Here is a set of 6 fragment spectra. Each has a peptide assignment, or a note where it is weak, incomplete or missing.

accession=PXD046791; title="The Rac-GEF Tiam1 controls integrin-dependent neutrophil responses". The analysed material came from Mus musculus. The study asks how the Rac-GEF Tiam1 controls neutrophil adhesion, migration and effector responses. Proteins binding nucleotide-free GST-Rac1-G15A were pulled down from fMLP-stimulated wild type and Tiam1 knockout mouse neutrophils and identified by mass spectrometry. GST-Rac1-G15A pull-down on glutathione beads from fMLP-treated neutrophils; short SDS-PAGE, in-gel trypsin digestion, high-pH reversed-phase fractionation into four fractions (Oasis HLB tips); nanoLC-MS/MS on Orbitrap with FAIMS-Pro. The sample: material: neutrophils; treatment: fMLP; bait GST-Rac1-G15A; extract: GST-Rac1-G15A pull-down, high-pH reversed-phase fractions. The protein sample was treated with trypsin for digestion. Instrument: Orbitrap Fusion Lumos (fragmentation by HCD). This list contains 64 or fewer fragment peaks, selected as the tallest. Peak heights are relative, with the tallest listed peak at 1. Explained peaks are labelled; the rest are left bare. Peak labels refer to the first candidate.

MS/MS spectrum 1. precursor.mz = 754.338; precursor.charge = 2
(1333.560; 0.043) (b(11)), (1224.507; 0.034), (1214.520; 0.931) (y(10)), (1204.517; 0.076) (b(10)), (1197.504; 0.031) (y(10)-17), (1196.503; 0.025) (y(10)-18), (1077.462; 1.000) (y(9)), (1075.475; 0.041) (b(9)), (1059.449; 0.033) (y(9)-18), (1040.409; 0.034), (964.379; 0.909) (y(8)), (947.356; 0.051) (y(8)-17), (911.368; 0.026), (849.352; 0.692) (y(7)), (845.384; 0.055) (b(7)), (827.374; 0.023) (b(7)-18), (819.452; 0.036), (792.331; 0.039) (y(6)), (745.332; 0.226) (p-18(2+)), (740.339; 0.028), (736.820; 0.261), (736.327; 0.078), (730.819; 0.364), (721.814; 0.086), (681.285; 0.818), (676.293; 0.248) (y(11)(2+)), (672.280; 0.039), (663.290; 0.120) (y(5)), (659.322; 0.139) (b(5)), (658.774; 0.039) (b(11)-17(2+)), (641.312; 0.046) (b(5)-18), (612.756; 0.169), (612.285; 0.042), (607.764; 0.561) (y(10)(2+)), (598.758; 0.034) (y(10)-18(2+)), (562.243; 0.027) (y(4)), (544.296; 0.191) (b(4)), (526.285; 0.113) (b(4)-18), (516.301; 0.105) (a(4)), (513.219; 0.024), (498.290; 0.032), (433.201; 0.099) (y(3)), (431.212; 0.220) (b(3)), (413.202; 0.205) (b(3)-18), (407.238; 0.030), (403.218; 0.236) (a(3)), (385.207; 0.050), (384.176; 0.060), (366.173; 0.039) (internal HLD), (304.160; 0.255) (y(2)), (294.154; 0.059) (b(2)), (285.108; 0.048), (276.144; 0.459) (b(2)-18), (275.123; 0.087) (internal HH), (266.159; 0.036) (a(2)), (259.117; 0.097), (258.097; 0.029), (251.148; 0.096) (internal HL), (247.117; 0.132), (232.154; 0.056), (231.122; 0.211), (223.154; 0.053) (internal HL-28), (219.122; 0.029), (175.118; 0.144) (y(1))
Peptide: [Formyl]-KHHLDGETEEER 0.80; alternatively K[Formyl]HHLDGETEEER 0.10
Positional isomers that this scan does not fully resolve.

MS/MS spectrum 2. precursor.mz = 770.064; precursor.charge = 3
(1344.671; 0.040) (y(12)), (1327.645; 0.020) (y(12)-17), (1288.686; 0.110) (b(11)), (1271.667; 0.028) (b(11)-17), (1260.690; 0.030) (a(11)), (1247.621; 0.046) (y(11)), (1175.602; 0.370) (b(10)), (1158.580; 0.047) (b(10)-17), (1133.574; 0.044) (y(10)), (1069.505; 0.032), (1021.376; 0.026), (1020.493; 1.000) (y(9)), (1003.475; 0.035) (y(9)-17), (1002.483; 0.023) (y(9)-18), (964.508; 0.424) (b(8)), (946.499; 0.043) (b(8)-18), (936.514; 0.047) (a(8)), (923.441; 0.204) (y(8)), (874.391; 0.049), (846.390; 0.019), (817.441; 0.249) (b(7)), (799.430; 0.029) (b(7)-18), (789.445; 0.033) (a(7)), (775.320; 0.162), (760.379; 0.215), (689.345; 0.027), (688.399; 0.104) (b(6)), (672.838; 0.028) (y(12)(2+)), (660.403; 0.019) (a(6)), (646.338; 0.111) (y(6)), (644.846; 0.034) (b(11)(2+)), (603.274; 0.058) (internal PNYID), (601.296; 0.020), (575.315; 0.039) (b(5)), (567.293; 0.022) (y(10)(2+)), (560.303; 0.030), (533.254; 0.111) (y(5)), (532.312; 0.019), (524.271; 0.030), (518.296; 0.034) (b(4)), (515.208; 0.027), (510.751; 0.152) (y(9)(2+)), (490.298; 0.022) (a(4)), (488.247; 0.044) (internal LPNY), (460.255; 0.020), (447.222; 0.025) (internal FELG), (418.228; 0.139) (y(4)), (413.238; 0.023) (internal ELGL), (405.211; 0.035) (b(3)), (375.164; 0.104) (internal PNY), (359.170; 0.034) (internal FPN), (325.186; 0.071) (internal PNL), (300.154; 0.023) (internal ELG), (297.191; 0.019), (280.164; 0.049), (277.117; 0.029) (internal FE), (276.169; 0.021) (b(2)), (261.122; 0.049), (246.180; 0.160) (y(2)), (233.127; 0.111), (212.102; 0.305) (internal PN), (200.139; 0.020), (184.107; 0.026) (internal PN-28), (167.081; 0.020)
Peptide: KFELGLEFPNLPNYIDGDVK 0.75

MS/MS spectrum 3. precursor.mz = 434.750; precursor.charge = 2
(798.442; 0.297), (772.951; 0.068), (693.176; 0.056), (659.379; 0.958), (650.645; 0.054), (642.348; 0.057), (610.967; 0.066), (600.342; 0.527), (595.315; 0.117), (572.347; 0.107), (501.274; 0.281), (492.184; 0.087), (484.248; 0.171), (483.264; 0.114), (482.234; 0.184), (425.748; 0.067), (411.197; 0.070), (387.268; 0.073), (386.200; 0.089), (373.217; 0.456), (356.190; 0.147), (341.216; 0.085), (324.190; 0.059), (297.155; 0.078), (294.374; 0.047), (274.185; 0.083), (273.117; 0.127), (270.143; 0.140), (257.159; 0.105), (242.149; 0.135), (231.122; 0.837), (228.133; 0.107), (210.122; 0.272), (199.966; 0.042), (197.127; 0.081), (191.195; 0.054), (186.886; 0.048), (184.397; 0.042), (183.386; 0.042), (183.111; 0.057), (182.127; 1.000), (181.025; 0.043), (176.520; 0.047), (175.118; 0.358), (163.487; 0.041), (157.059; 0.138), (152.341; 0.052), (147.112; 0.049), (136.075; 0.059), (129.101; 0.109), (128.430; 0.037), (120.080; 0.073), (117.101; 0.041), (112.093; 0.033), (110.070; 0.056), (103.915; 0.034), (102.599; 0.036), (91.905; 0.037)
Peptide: no confident match

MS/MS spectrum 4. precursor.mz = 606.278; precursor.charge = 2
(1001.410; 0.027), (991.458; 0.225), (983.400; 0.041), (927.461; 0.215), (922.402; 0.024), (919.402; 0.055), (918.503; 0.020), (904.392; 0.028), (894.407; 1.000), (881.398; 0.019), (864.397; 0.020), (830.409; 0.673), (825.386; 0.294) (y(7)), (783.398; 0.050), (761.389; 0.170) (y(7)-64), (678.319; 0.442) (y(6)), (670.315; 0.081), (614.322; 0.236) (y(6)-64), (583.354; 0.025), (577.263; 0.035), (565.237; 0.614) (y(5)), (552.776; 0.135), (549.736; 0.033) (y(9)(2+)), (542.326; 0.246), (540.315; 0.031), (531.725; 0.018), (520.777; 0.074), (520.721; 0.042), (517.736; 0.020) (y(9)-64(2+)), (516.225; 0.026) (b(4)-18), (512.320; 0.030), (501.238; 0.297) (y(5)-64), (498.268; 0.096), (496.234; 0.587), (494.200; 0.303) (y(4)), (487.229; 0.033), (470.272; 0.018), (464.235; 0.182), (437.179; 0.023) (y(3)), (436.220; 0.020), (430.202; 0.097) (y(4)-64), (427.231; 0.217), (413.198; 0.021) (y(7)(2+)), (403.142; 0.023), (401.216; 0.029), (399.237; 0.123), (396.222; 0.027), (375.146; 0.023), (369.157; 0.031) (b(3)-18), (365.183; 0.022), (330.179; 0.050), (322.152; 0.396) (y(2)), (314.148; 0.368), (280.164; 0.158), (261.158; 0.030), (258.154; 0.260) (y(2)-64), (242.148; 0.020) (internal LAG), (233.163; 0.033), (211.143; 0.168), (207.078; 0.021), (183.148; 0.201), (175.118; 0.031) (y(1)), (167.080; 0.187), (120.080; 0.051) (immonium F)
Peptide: IP[Oxidation]C[Carbamidomethyl]FLAGDM[Oxidation]R 0.70

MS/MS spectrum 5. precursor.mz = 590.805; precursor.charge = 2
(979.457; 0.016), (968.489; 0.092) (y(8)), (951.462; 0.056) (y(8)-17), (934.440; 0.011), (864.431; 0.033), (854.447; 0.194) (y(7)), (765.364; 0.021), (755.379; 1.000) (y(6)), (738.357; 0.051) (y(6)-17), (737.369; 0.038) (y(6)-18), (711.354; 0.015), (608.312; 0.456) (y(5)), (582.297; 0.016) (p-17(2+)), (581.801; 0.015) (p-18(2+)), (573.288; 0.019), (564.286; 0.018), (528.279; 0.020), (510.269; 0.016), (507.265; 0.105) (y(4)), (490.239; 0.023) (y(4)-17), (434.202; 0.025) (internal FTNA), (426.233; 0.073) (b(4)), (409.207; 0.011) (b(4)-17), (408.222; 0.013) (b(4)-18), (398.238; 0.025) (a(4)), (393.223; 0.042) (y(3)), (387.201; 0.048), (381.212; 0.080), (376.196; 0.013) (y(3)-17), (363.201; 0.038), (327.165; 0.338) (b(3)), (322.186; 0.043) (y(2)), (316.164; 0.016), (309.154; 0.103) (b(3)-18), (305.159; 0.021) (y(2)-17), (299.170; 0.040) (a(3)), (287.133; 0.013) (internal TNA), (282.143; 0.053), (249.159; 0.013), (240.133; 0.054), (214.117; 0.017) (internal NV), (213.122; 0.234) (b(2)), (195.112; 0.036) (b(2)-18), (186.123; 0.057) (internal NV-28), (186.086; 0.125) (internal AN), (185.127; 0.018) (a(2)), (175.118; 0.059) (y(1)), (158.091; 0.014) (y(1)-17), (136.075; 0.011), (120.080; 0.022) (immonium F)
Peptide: [Formyl]-IANVFTNAFR 0.75

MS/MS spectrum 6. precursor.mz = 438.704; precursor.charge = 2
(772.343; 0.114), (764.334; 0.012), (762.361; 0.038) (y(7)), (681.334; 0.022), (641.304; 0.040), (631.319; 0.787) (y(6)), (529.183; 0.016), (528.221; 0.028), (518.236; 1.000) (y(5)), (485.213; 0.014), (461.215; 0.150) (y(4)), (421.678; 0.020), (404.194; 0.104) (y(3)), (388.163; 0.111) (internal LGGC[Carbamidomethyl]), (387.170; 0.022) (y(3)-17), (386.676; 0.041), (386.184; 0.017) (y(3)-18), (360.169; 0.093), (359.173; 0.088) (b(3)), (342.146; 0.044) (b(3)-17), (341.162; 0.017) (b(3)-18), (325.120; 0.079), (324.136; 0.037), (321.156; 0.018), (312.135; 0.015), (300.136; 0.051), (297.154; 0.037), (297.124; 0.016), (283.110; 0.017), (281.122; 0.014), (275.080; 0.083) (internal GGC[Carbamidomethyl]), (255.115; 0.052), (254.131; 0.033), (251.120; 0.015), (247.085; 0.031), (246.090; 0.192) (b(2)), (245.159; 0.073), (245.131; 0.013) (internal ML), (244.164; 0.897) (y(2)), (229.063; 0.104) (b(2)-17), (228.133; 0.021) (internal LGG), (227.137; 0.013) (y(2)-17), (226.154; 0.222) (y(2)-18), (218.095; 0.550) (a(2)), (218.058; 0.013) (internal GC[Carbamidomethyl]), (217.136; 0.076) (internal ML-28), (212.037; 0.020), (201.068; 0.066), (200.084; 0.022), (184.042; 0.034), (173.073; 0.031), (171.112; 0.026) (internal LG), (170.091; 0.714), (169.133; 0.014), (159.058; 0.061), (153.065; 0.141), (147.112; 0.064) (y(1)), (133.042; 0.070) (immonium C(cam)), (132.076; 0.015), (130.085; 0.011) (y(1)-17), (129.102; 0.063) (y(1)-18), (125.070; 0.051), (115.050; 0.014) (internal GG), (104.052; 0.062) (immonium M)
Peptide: NMLGGC[Carbamidomethyl]PK 0.99
Chemical formula: C35H61N11O11S2
Cleavages seen: 7 of 7